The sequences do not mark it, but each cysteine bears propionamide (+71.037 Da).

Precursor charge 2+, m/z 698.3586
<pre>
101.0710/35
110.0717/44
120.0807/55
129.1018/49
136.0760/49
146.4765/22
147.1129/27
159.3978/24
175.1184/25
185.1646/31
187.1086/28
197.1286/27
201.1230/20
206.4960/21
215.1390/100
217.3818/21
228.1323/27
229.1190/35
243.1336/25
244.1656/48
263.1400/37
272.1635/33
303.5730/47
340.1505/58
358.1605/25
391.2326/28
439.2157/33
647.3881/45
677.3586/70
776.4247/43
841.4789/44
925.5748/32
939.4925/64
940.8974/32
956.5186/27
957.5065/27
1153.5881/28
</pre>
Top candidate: EIDVYVSAQFPK
Reliability: 99%
PTMs: none
Monoisotopic mass: 1394.7082 Da
Share of listed intensity explained: 62%
Bonds covered: 8 of 11
Order not shown by the fragments: E1-I2, S7-Q9
Labelled peaks:
<pre>
101.0710/35 (immonium Q)
110.0717/44 (unassigned)
120.0807/55 (immonium F)
129.1018/49 (y1-18)
136.0760/49 (immonium Y)
146.4765/22 (unassigned)
147.1129/27 (y1)
159.3978/24 (unassigned)
175.1184/25 (unassigned)
185.1646/31 (unassigned)
187.1086/28 (int(VS))
197.1286/27 (unassigned)
201.1230/20 (int(ID-28))
206.4960/21 (unassigned)
215.1390/100 (a2)
217.3818/21 (unassigned)
228.1323/27 (unassigned)
229.1190/35 (int(ID))
243.1336/25 (b2)
244.1656/48 (y2)
263.1400/37 (int(VY))
272.1635/33 (unassigned)
303.5730/47 (unassigned)
340.1505/58 (b3-18)
358.1605/25 (b3)
391.2326/28 (y3)
439.2157/33 (b4-18)
647.3881/45 (unassigned)
677.3586/70 (y6)
776.4247/43 (y7)
841.4789/44 (unassigned)
925.5748/32 (unassigned)
939.4925/64 (y8)
940.8974/32 (unassigned)
956.5186/27 (unassigned)
957.5065/27 (unassigned)
1153.5881/28 (y10)
</pre>

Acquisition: The sample under study is from Bos taurus. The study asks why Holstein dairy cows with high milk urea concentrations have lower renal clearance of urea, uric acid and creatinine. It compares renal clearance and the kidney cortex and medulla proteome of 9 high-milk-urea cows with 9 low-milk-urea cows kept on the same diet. Proteins were proteolysed with trypsin. Acquisition instrument: Q Exactive HF.